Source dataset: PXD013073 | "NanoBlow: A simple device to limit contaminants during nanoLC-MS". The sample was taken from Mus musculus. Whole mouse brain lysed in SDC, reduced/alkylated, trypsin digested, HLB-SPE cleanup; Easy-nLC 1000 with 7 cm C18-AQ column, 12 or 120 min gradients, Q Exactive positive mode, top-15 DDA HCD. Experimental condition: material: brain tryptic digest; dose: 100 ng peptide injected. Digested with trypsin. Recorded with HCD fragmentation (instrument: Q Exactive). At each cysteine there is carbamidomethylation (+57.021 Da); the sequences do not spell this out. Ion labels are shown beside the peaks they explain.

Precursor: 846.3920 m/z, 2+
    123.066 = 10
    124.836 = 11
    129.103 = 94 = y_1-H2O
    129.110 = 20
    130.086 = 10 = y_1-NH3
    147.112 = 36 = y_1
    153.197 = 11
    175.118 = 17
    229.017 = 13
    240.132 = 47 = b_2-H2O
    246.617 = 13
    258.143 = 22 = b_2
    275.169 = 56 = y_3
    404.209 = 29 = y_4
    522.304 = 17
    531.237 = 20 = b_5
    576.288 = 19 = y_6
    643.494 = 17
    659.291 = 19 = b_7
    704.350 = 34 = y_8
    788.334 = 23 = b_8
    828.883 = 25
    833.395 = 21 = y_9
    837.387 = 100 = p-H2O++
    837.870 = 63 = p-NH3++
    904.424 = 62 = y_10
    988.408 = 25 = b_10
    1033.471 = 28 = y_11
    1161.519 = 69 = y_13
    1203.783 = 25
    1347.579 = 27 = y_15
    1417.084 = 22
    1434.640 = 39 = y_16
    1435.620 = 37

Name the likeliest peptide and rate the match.
* KESGEGAEAEGATAEGAK (99%)

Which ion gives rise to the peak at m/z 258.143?
m/z 258.143: b_2, the first 2 residues (KE), charge 1+.